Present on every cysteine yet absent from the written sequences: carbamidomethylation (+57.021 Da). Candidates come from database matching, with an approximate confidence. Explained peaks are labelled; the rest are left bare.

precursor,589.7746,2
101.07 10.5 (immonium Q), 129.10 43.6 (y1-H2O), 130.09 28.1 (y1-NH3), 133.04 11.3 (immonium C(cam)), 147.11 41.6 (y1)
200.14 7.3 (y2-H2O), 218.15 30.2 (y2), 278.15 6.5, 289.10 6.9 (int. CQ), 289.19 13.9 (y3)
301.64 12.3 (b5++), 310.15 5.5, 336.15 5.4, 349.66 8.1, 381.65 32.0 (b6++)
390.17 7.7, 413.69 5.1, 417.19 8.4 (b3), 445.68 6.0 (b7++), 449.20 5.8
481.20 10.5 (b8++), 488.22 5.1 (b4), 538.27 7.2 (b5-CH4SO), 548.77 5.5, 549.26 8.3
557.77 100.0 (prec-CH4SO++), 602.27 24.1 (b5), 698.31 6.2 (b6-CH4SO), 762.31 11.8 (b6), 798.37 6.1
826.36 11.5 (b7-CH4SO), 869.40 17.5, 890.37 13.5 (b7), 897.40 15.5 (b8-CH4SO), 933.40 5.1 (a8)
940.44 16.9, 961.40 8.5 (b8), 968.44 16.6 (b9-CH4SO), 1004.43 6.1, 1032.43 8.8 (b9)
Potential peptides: {"[+42.0106]-RAM[+15.9949]ANCQAAK": 0.80, "none of these": 0.20}
Measured neutral mass: 1177.535 Da

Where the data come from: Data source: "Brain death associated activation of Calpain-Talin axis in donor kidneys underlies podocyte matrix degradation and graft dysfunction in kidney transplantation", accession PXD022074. The biological material was derived from Homo sapiens. Sample conditions: run type: fraction series; material: kidney cortex biopsy, pooled; fraction: gel slice 15. Proteolytic enzyme: trypsin. Data were collected on Q Exactive HF.